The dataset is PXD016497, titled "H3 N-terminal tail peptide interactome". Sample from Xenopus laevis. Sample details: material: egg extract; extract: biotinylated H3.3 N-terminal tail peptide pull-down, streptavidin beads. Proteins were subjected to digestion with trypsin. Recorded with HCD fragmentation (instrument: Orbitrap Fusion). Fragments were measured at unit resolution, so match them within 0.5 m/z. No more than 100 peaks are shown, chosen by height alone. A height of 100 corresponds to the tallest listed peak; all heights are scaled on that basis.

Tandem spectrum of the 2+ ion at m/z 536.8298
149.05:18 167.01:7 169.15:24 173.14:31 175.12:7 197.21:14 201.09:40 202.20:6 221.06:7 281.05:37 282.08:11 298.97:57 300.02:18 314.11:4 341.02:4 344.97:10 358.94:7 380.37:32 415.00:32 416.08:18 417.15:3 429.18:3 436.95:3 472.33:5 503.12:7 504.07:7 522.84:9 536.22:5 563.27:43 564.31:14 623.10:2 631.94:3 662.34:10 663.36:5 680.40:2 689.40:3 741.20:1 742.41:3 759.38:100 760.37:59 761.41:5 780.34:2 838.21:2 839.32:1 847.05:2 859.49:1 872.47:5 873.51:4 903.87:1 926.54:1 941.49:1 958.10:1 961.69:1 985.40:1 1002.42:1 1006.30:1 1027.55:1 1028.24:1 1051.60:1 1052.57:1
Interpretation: SLIPVFALGR (prob. 0.99)
PTMs: none
Theoretical neutral mass: 1071.6441 Da
Error: +0.9 ppm
Share of listed intensity explained: 51%
Backbone bonds with an ion: 5 of 9
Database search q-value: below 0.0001
Residues the ladder does not order: S1-L2, F6-G9
Labelled peaks: 175.12 y1; 563.27 y5; 662.34 y6; 759.38 y7; 380.37 y7^2; 872.47 y8; 436.95 y8^2; 201.09 b2; 314.11 b3; 742.41 y7-17; 173.14 a2; 564.31 y5 13C; 663.36 y6 13C; 760.37 y7 13C